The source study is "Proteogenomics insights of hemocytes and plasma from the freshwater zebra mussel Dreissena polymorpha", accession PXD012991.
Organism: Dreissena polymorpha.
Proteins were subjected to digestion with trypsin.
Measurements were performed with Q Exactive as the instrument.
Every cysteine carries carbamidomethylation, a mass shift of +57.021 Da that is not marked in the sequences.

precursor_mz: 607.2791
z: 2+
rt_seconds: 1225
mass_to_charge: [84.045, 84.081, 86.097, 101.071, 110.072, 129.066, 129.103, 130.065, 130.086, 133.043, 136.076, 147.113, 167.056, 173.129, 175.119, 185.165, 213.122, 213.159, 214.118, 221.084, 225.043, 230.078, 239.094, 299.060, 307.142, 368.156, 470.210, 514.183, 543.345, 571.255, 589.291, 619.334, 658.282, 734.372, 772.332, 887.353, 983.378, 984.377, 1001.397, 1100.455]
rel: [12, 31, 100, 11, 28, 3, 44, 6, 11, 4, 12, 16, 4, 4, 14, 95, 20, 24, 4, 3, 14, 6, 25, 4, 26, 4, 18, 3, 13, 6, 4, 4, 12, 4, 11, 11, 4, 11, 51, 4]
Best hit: IVNDNSTYCK
Confidence: 0.99
Could also be: none
Mods: only the fixed ones
Elemental formula: C50H80N14O19S
Monoisotopic mass: 1212.5445 Da
Error: -0.7 ppm
Matched intensity: 73%
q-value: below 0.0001
Measured neutral mass: 1212.544 Da
Peak assignments: imm. K-NH3 (84.08) | imm. L/I (86.10) | y1-H2O (129.10) | y1-NH3 (130.09) | imm. C(cam) (133.04) | imm. Y (136.08) | y1 (147.11) | a2 (185.17) | b2 (213.16) | int. VN (214.12) | int. ND (230.08) | y2 (307.14) | y3 (470.21) | y4 (571.26) | y5 (658.28) | y6 (772.33) | y7 (887.35) | y8-H2O (983.38) | y8-NH3 (984.38) | y8 (1001.40) | y9 (1100.46)